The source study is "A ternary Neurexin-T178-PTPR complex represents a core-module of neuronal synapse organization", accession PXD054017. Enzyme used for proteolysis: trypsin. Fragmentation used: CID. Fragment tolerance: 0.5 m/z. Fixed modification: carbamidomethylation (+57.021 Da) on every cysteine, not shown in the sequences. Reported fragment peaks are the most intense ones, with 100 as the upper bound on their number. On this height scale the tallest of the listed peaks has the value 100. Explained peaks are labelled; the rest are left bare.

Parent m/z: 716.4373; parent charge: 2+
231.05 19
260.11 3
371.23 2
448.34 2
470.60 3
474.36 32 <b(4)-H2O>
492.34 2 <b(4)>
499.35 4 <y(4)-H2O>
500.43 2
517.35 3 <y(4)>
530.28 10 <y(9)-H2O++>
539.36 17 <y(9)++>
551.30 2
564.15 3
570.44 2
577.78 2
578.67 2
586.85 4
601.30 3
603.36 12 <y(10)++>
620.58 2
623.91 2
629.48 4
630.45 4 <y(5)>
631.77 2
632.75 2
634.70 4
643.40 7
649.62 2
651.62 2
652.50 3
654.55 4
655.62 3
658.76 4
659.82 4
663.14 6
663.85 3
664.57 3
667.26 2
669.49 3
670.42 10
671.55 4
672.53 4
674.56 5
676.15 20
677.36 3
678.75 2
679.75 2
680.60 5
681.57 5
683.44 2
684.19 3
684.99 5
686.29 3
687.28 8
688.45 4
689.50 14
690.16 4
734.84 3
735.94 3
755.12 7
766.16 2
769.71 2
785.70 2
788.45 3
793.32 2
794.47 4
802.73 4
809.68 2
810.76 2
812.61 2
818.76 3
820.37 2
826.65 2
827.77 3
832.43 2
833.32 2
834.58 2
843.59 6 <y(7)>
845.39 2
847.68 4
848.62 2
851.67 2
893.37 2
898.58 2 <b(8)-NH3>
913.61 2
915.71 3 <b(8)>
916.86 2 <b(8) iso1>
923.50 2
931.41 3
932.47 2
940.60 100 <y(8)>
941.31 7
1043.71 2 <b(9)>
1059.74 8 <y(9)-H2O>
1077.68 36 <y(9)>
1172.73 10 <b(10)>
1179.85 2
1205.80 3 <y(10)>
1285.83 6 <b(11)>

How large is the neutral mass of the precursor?
Take the m/z, subtract 1.00728, multiply what remains by 2, and you get 1430.860 Da.

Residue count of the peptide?
12 residues long.

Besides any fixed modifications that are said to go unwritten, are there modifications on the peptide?
The answer is no.

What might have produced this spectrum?
LLKHPNVIQELK [0.99]